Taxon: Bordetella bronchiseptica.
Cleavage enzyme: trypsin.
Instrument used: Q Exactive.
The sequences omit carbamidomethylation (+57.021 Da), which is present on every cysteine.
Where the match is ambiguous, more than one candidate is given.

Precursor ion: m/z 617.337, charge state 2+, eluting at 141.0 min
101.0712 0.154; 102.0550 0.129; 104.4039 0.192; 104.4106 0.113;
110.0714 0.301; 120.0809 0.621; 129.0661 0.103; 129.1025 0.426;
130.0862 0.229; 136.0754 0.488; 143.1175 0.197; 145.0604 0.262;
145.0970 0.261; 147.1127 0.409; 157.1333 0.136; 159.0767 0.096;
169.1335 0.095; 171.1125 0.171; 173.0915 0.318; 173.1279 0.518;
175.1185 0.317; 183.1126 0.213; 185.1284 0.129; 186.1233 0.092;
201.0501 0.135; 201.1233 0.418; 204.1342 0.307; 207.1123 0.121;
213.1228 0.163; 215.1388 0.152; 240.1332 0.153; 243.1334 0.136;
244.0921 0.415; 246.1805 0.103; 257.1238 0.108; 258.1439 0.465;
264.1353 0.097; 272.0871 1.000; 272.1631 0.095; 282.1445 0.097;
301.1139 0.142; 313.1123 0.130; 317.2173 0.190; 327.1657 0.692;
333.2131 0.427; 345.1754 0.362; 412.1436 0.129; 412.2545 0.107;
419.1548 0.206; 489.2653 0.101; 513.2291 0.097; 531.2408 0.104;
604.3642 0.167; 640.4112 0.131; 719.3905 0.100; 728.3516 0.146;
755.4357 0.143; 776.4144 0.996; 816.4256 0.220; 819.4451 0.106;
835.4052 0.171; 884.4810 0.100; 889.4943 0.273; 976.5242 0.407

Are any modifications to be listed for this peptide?
No, nothing to report.

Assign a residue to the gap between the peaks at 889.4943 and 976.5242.
The spacing comes out at 87.0299. That corresponds to serine (S), residue mass 87.0320.

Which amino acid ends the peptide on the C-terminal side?
Lysine, written K.

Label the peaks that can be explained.
129.1025 y1-H2O | 130.0862 y1-NH3 | 145.0604 b2 | 147.1127 y1 | 240.1332 b3-H2O | 246.1805 y2 | 258.1439 b3 | 327.1657 b4-H2O | 333.2131 y3 | 345.1754 b4 | 604.3642 y6 | 719.3905 y7 | 776.4144 y8 | 889.4943 y9 | 976.5242 y10

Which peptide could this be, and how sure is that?
1. SGLSIGDSALSVK: near certain

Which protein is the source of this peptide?
PF06097 family protein (L490_0613, A0ABR4RM53), residues 228 to 240.

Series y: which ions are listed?
y1, y2, y3, y6, y7, y8, y9 and y10.

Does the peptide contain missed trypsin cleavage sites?
No, none.

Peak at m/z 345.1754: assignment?
The signal at m/z 345.1754 corresponds to b4, namely the first 4 residues (SGLS), charge 1+.